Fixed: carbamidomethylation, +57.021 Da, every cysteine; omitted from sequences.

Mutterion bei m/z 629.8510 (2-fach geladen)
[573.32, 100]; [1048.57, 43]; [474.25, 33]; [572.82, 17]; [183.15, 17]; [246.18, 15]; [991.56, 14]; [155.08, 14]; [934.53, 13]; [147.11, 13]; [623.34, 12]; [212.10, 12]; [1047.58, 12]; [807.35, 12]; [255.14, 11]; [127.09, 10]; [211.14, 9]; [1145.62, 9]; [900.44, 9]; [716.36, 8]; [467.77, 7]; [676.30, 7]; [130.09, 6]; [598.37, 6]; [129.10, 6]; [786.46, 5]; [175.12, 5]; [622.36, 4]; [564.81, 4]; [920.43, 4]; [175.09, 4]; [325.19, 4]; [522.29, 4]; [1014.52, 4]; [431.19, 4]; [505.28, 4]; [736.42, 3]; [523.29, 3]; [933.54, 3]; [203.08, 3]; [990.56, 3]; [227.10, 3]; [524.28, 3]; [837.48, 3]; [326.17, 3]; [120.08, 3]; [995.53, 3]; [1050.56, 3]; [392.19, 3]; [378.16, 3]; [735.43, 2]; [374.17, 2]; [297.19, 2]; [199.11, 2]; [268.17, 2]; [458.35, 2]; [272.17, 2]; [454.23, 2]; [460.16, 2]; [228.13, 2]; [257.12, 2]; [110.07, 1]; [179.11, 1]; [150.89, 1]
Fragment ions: 147.11: y1 +K; 246.18: y2 +V; 522.29: y4 +FQ(deam); 623.34: y5 +T; 736.42: y6 +L; 837.48: y7 +T; 934.53: y8 +P; 467.77: y8^2+; 991.56: y9 +G; 1048.57: y10 +G; 1145.62: y11 +P; 573.32: y11^2+; 211.14: b2 +LP; 268.17: b3 +G; 325.19: b4 +G; 523.29: b6 +PT; 129.10: y1-H2O; 130.09: y1-NH3; 564.81: y11-NH3^2+; 505.28: b6-H2O; 995.53: b10-H2O; 183.15: a2; 297.19: a4; 127.09: internal PG-CO; 155.08: internal PG; 199.11: internal PT; 212.10: internal PGG; 120.08: F immonium
Likeliest peptide: LPGGPTLTFQ(deam)VK
ID confidence: very high, 99%
Elemental formula: C59H95N13O17 | Calculated mass: 1257.6969 Da | Precursor mass error: -7.5 ppm | Protein match: Suppressor of SWI4 1 homolog (PPAN, Q9NQ55) | Position in protein: 102-113 | Residues whose order the peaks leave open: F9-Q10

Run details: The sample was sourced from Homo sapiens. Digestion protease: trypsin. Fragmentation = HCD.